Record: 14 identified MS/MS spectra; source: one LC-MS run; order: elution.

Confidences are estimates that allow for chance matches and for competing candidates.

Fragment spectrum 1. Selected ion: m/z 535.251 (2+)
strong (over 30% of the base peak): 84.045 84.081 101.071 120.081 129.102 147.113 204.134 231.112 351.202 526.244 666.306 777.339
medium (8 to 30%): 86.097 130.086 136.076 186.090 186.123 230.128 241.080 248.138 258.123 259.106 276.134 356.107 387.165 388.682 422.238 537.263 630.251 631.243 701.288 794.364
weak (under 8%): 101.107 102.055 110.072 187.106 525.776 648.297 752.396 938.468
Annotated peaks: 147.113 is y1 +K; 204.134 is y2 +G; 351.202 is y3 +F; 422.238 is y4 +A; 537.263 is y5 +D; 666.306 is y6 +E; 794.364 is y7 +Q; 276.134 is b2 +QF; 129.102 is y1-H2O; 130.086 is y1-NH3; 186.123 is y2-H2O; 187.106 is y2-NH3; 648.297 is y6-H2O; 777.339 is y7-NH3; 388.682 is y7-H2O^2; 258.123 is b2-H2O; 259.106 is b2-NH3; 387.165 is b3-NH3; 630.251 is b5-H2O; 701.288 is b6-H2O; 101.071 is a1; 248.138 is a2; 526.244 is prec-H2O^2; 84.045 is Imm-E-H2O; 84.081 is Imm-K-NH3; 101.107 is Imm-K; 102.055 is Imm-E; 120.081 is Imm-F
Best candidate: QFQEDAFGK 99%
Elemental formula: C48H68N12O16
Neutral mass: 1068.487 Da

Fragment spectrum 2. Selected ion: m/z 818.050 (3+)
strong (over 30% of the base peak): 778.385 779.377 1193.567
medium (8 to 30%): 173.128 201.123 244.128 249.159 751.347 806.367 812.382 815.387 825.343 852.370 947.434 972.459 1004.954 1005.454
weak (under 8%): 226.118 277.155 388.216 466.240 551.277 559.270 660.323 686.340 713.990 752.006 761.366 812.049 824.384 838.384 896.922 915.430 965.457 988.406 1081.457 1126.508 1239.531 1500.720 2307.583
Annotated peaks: 466.240 is y4; 778.385 is y7 +PSQ; 915.430 is y8 +H; 972.459 is y9 +G; 686.340 is y13^2; 1500.720 is y14 +E; 815.387 is y15^2 +E; 896.922 is y16^2 +Y; 947.434 is y17^2 +T; 1004.954 is y18^2 +D; 1126.508 is y20^2 +DK; 751.347 is y20^3; 201.123 is b2 +SL; 559.270 is b5 +DKD; 660.323 is b6 +T; 1081.457 is b9 +YEE; 1239.531 is b11 +TG; 761.366 is y7-NH3; 806.367 is b7-NH3; 173.128 is a2; 812.049 is prec-H2O^3; 812.382 is prec-NH3^3; 244.128 is int DK; 1005.454 is y18^2 iso1
Best candidate: SLDKDTYEETGLQGHPSQFSGR 99%
Elemental formula: C104H158N30O39
Neutral mass: 2451.128 Da

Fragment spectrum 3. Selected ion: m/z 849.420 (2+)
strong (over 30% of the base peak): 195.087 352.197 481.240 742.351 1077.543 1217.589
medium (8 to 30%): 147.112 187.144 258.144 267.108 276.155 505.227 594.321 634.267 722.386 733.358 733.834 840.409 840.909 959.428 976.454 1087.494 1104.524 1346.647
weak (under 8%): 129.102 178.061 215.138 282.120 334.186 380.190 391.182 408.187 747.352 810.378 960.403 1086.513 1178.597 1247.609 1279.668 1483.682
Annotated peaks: 147.112 is y1 +K; 276.155 is y2 +E; 391.182 is y3 +D; 505.227 is y4 +N; 634.267 is y5 +E; 747.352 is y6 +L; 976.454 is y8 +QT; 1104.524 is y9 +Q; 1217.589 is y10 +L; 1346.647 is y11 +E; 1483.682 is y12 +H; 742.351 is y12^2; 215.138 is b2 +TI; 352.197 is b3 +H; 481.240 is b4 +E; 594.321 is b5 +L; 722.386 is b6 +Q; 129.102 is y1-H2O; 258.144 is y2-H2O; 959.428 is y8-NH3; 1086.513 is y9-H2O; 1087.494 is y9-NH3; 733.358 is y12-H2O^2; 733.834 is y12-NH3^2; 334.186 is b3-H2O; 187.144 is a2; 840.409 is prec-H2O^2; 840.909 is prec-NH3^2; 267.108 is int HE; 380.190 is int IHE
Best candidate: TIHELQQTLENDEK 99%
Elemental formula: C71H116N20O28
Neutral mass: 1696.825 Da

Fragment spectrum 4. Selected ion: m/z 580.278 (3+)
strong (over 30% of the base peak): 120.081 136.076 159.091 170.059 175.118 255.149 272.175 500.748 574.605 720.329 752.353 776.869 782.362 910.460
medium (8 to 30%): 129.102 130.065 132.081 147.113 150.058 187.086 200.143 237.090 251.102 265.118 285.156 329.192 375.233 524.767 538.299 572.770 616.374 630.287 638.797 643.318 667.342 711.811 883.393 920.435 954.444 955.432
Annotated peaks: 175.118 is y1 +R; 538.299 is y4 +SYL; 667.342 is y5 +E; 782.362 is y6 +D; 910.460 is y7 +K; 638.797 is y10^2 +DNH; 720.329 is y11^2 +Y; 776.869 is y12^2 +L; 572.770 is y9-NH3^2; 630.287 is y10-NH3^2; 711.811 is y11-NH3^2; 272.175 is a2; 574.605 is prec-NH3^3; 251.102 is int SY; 136.076 is Imm-Y; 159.091 is Imm-W
Best candidate: WLYDNHKDESYLR 99%
Elemental formula: C79H111N21O24
Neutral mass: 1737.812 Da

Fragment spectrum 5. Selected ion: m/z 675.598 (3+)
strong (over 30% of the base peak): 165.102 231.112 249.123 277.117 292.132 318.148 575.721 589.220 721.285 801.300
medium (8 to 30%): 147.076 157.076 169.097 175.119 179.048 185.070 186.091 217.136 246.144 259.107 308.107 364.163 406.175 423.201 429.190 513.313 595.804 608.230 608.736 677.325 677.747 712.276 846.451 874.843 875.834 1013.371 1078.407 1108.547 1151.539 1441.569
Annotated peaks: 179.048 is y1 +C[+57.0215]; 292.132 is y2 +I; 429.190 is y3 +H; 589.220 is y4 +C[+57.0215]; 1078.407 is y8; 1441.569 is y11 +PEH; 721.285 is y11^2; 801.300 is y12^2 +C[+57.0215]; 277.117 is b2 +EF; 712.276 is y11-H2O^2; 259.107 is b2-H2O; 406.175 is b3-H2O; 249.123 is a2; 308.107 is int FC[+57.0215]; 364.163 is int PEH
Best candidate: EFFC[+57.0215]PEHSEC[+57.0215]IC[+57.0215]HIC[+57.0215] 99%
Elemental formula: C85H121N23O27S4
Neutral mass: 2023.772 Da

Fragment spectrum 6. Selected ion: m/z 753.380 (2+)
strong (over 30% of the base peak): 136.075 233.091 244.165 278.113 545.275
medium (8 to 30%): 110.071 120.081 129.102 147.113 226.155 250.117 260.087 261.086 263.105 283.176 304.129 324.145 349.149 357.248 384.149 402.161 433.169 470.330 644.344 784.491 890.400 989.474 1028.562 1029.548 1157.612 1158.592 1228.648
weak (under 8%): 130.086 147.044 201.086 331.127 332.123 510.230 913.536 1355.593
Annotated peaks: 147.113 is y1 +K; 244.165 is y2 +P; 357.248 is y3 +L; 470.330 is y4 +L; 784.491 is y7 +SNL; 913.536 is y8 +E; 1028.562 is y9 +D; 1157.612 is y10 +E; 1228.648 is y11 +A; 278.113 is b2 +YN; 349.149 is b3 +A; 129.102 is y1-H2O; 130.086 is y1-NH3; 226.155 is y2-H2O; 261.086 is b2-NH3; 332.123 is b3-NH3; 250.117 is a2; 201.086 is int AE; 331.127 is int ESN; 136.075 is Imm-Y
Best candidate: YNAEDESNLLLPK 99%
Elemental formula: C66H104N16O24
Neutral mass: 1504.745 Da

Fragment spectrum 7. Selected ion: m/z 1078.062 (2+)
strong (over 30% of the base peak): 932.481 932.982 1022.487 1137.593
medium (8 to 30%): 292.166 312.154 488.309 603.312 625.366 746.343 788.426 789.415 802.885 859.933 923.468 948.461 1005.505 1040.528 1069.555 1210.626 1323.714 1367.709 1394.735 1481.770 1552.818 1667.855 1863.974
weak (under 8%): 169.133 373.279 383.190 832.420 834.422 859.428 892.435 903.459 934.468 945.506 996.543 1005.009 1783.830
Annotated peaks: 373.279 is y3 +IIK; 488.309 is y4 +D; 625.366 is y5 +H; 788.426 is y6 +Y; 903.459 is y7 +D; 1040.528 is y8 +H; 1210.626 is y10 +GL; 1323.714 is y11 +L; 1394.735 is y12 +A; 1481.770 is y13 +S; 1552.818 is y14 +A; 1667.855 is y15 +D; 1863.974 is y17 +PV; 932.481 is y17^2; 996.543 is y18^2 +K; 292.166 is b2 +YK; 603.312 is b5 +PVD; 832.420 is b8 +ASA; 945.506 is b9 +L; 1367.709 is b13; 834.422 is b15^2 +YH; 948.461 is b17^2 +DI; 1005.009 is b18^2 +I; 1022.487 is y8-H2O; 923.468 is y17-H2O^2; 1069.555 is prec-NH3^2; 312.154 is int PVD; 383.190 is int PVDA; 932.982 is y17^2 iso1; 1005.505 is b18^2 iso1
Best candidate: YKPVDASALGLHDYHDIIK 99%
Elemental formula: C99H151N25O29
Neutral mass: 2154.109 Da

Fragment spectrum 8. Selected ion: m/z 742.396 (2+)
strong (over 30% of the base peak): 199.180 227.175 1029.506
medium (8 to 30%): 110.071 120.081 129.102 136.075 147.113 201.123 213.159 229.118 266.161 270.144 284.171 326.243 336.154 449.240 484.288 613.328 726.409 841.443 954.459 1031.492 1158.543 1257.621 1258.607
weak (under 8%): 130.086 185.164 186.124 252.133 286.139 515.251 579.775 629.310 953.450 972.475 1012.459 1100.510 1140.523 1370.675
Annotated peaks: 147.113 is y1 +K; 284.171 is y2 +H; 484.288 is y4 +SL; 613.328 is y5 +E; 726.409 is y6 +I; 841.443 is y7 +D; 972.475 is y8 +M; 1029.506 is y9 +G; 515.251 is y9^2; 1158.543 is y10 +E; 579.775 is y10^2; 1257.621 is y11 +V; 629.310 is y11^2; 1370.675 is y12 +L; 227.175 is b2 +IL; 326.243 is b3 +V; 129.102 is y1-H2O; 130.086 is y1-NH3; 266.161 is y2-H2O; 954.459 is y8-H2O; 1012.459 is y9-NH3; 1140.523 is y10-H2O; 199.180 is a2; 185.164 is int LV-CO; 201.123 is int SL; 213.159 is int LV; 229.118 is int VE; 286.139 is int VEG; 110.071 is Imm-H
Best candidate: ILVEGMDIESLHK 99%
Elemental formula: C65H110N16O21S
Neutral mass: 1482.777 Da

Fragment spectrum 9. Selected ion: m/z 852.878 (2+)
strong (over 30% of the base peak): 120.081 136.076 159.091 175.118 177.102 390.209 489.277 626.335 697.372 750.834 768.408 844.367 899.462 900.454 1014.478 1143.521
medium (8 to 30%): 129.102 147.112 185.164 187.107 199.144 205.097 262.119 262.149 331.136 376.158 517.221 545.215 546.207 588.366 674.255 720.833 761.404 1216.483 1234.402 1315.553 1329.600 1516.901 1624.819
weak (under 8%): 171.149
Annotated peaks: 175.118 is y1 +R; 262.149 is y2 +S; 390.209 is y4 +GA; 489.277 is y5 +V; 626.335 is y6 +H; 697.372 is y7 +A; 768.408 is y8 +A; 1014.478 is y10 +DM; 1143.521 is y11 +E; 1329.600 is y12 +W; 750.834 is y14^2 +GN; 205.097 is b2 +GF; 262.119 is b3 +G; 376.158 is b4 +N; 1216.483 is b11; 1315.553 is b12 +V; 545.215 is b5-NH3; 674.255 is b6-NH3; 177.102 is a2; 844.367 is prec-NH3^2; 120.081 is Imm-F; 159.091 is Imm-W
Best candidate: GFGNWEDMAAHVGASR 99%
Elemental formula: C73H105N23O23S
Neutral mass: 1703.741 Da

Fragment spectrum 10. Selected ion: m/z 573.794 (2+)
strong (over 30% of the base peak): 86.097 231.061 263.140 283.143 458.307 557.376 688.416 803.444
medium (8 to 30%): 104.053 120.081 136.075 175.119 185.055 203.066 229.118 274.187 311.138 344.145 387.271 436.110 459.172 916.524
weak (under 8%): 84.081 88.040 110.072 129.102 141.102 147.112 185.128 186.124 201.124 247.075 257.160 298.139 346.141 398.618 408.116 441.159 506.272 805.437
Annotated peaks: 175.119 is y1 +R; 274.187 is y2 +V; 387.271 is y3 +I; 458.307 is y4 +A; 557.376 is y5 +V; 688.416 is y6 +M; 803.444 is y7 +D; 916.524 is y8 +L; 231.061 is b2 +DD; 344.145 is b3 +L; 459.172 is b4 +D; 257.160 is y2-NH3; 441.159 is b4-H2O; 88.040 is a1; 203.066 is a2; 185.128 is int AI; 201.124 is int DL-CO; 229.118 is int DL; 247.075 is int DM; 346.141 is int DMV; 86.097 is Imm-L/I; 104.053 is Imm-M
Best candidate: DDLDMVAIVR 99%
Elemental formula: C48H83N13O17S
Neutral mass: 1145.573 Da

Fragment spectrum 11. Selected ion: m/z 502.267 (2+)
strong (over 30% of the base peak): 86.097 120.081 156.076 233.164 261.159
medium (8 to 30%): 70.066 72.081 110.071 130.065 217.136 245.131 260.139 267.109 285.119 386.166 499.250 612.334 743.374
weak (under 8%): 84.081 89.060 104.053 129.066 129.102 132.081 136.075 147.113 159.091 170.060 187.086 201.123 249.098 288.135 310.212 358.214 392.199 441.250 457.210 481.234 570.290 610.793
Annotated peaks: 156.076 is y1 +H; 285.119 is y2 +E; 386.166 is y3 +T; 499.250 is y4 +L; 612.334 is y5 +I; 743.374 is y6 +M; 261.159 is b2 +FI; 392.199 is b3 +M; 267.109 is y2-H2O; 481.234 is y4-H2O; 233.164 is a2; 217.136 is int IM-CO; 245.131 is int IM; 358.214 is int IMI; 86.097 is Imm-L/I; 104.053 is Imm-M; 110.071 is Imm-H; 120.081 is Imm-F
Best candidate: FIMILTEH 99%
Elemental formula: C47H74N10O12S
Neutral mass: 1002.519 Da

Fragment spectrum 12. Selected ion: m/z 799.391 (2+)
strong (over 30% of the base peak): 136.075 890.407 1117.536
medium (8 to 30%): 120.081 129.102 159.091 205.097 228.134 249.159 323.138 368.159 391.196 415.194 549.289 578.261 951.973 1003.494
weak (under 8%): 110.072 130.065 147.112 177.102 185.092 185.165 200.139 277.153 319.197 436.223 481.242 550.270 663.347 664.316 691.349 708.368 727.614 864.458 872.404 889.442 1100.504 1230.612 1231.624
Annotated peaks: 147.112 is y1 +K; 319.197 is y3 +TA; 549.289 is y5 +TE; 664.316 is y6 +D; 890.407 is y8 +PE; 1003.494 is y9 +L; 1117.536 is y10 +N; 1230.612 is y11 +I; 205.097 is b2 +GF; 368.159 is b3 +Y; 481.242 is b4 +I; 708.368 is b6 +NL; 129.102 is y1-H2O; 200.139 is y2-H2O; 872.404 is y8-H2O; 1100.504 is y10-NH3; 550.270 is y10-H2O^2; 578.261 is b5-NH3; 691.349 is b6-NH3; 177.102 is a2; 228.134 is int IN; 249.159 is int YI-CO; 277.153 is int YI; 391.196 is int YIN; 120.081 is Imm-F; 136.075 is Imm-Y; 1231.624 is y11 iso1
Best candidate: GFYINLPEDTETAK 99%
Elemental formula: C72H108N16O25
Neutral mass: 1596.767 Da

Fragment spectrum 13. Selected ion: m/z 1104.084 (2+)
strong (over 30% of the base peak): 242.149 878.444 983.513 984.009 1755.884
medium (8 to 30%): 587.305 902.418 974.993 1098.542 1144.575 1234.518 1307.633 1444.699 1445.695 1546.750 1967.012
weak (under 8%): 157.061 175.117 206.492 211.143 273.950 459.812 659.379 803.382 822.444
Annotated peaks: 175.117 is y1 +R; 587.305 is y5; 803.382 is y7 +TD; 1144.575 is y10 +ELV; 1307.633 is y11 +Y; 1444.699 is y12 +H; 1755.884 is y15 +PLT; 878.444 is y15^2; 983.513 is y17^2 +PL; 242.149 is b2 +LQ; 974.993 is y17-NH3^2; 211.143 is int PL; 984.009 is y17^2 iso1
Best candidate: LQPLPLTHYELVTDAFGHR 90%
Elemental formula: C102H155N27O28
Neutral mass: 2206.153 Da

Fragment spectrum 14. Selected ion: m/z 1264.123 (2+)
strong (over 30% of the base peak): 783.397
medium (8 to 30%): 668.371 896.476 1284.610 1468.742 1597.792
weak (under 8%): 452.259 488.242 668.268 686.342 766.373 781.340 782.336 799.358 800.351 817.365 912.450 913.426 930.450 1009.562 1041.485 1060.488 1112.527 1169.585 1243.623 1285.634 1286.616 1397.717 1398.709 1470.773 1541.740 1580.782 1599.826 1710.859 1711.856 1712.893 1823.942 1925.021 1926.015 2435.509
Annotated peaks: 488.242 is y4; 686.342 is y6 +PT; 783.397 is y7 +P; 896.476 is y8 +L; 1009.562 is y9 +I; 1169.585 is y10 +C[+57.0215]; 1284.610 is y11 +D; 1397.717 is y12 +L; 1468.742 is y13 +A; 1597.792 is y14 +E; 1710.859 is y15 +L; 1823.942 is y16 +L; 1925.021 is y17 +T; 817.365 is b9; 930.450 is b10 +L; 1243.623 is b13 +EAL; 766.373 is y7-NH3; 1580.782 is y14-NH3; 799.358 is b9-H2O; 800.351 is b9-NH3; 912.450 is b10-H2O; 913.426 is b10-NH3; 1041.485 is b11-H2O; 1112.527 is b12-H2O; 452.259 is int PPTR; 1398.709 is y12 iso1; 1711.856 is y15 iso1; 1926.015 is y17 iso1
Best candidate: DGNASGTTLLEALDC[+57.0215]ILPPTRPTD 99%
Elemental formula: C106H175N29O40S
Neutral mass: 2526.231 Da

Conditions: Origin (species): Homo sapiens. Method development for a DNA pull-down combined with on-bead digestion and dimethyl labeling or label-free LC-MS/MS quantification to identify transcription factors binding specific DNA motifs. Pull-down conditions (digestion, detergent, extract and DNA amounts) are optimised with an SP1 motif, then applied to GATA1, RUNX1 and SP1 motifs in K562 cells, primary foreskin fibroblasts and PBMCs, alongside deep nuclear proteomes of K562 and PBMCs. Sample details: strain: K562; treatment: none (nuclear proteome); extract: nuclear extract, FASP digest; method: label-free, SAX fractionation; fraction: SAX pH 5. Ions fragmented via HCD.